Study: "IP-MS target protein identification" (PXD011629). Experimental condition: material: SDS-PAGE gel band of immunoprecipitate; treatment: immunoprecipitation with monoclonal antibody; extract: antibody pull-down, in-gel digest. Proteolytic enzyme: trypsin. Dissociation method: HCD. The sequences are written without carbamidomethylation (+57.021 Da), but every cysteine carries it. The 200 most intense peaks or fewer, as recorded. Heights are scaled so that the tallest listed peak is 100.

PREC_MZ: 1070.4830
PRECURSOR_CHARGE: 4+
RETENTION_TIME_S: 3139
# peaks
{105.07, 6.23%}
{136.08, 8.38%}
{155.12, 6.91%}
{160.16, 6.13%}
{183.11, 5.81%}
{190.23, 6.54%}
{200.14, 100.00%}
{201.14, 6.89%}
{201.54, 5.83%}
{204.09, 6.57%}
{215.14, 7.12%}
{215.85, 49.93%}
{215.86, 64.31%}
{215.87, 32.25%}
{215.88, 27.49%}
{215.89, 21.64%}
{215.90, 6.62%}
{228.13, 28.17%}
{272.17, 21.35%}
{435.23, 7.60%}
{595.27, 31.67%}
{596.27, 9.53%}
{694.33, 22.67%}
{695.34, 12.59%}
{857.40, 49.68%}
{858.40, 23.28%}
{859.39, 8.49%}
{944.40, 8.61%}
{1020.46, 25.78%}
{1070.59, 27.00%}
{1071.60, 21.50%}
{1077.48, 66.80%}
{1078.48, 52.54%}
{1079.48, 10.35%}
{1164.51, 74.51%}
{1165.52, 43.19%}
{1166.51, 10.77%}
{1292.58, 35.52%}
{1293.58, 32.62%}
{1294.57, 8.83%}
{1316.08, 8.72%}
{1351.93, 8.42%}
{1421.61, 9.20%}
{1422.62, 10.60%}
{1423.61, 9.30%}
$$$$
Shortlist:
  NIGGDEDDKNIGSDEDHLSLKEFSELEQSGYYVCYPR: 90%
Modifications: only the fixed ones
Bonds covered: 12 of 36
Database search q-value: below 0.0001
Residues the ladder does not order: N1-I2, G3-K9, N10-L26, P36-R37
Peak annotations:
| m/z | ion |
|---|---|
| 136.08 | imm Y |
| 200.14 | a2 |
| 201.14 | a2 iso1 |
| 228.13 | b2 |
| 272.17 | y2 |
| 435.23 | y3 |
| 595.27 | y4 |
| 596.27 | y4 iso1 |
| 694.33 | y5 |
| 695.34 | y5 iso1 |
| 857.40 | y6 |
| 858.40 | y6 iso1 |
| 859.39 | y6 iso2 |
| 944.40 | b9 |
| 1020.46 | y7 |
| 1077.48 | y8 |
| 1078.48 | y8 iso1 |
| 1079.48 | y8 iso2 |
| 1164.51 | y9 |
| 1165.52 | y9 iso1 |
| 1166.51 | y9 iso2 |
| 1292.58 | y10 |
| 1421.61 | y11 |
| 1422.62 | y11 iso1 |